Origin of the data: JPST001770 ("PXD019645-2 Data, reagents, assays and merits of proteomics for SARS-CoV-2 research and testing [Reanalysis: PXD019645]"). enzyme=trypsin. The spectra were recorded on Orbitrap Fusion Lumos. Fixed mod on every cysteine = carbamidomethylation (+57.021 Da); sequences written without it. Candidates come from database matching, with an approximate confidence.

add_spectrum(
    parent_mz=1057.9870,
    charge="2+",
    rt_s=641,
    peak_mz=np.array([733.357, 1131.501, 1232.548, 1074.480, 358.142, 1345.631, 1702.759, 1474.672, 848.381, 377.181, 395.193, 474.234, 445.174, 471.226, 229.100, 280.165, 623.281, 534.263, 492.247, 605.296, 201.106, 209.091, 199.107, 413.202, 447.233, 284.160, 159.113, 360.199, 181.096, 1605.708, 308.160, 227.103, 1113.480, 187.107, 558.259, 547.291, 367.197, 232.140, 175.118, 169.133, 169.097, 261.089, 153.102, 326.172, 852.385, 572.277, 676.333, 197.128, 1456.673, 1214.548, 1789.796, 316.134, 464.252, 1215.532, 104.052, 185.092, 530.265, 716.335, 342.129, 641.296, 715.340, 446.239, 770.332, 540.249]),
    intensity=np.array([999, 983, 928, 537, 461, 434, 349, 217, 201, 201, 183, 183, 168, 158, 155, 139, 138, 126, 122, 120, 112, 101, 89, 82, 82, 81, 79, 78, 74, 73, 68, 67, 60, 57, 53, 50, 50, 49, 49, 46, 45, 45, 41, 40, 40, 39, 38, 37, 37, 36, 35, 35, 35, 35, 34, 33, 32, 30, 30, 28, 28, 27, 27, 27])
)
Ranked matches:
1) EPVSPMELTGPEDGAASSGAGR, 99%
Calculated mass: 2113.9586 Da | Share of listed intensity explained: 89% | Bond coverage: 18 of 21
Peak labels: 733.357 = y9, 1131.501 = y13, 1232.548 = y14, 1074.480 = y12, 358.142 = int(PME), 1345.631 = y15, 1702.759 = y18, 1474.672 = y16, 848.381 = y10, 395.193 = b4-H2O, 445.174 = int(SPME), 471.226 = int(PMEL), 229.100 = int(PM), 623.281 = b6-H2O, 534.263 = y6, 492.247 = b5-H2O, 605.296 = y7, 201.106 = int(PM-CO), 209.091 = b2-H2O, 199.107 = a2, 413.202 = b4, 447.233 = y5, 284.160 = int(PVS), 159.113 = int(VS-CO), 360.199 = y4, 1605.708 = y17, 308.160 = b3-H2O, 227.103 = b2, 1113.480 = y13-H2O, 187.107 = int(VS), 232.140 = y2, 175.118 = y1, 169.133 = int(PV-CO), 169.097 = int(VS-H2O), 261.089 = int(ME), 326.172 = b3, 572.277 = int(PMELT), 676.333 = y8, 197.128 = int(PV), 1456.673 = y16-H2O, 1214.548 = y14-H2O, 1789.796 = y19, 316.134 = int(SPM), 1215.532 = y14-NH3, 104.052 = immonium M, 185.092 = int(SP), 716.335 = y9-NH3, 342.129 = int(PED), 641.296 = b6, 715.340 = y9-H2O, 770.332 = b7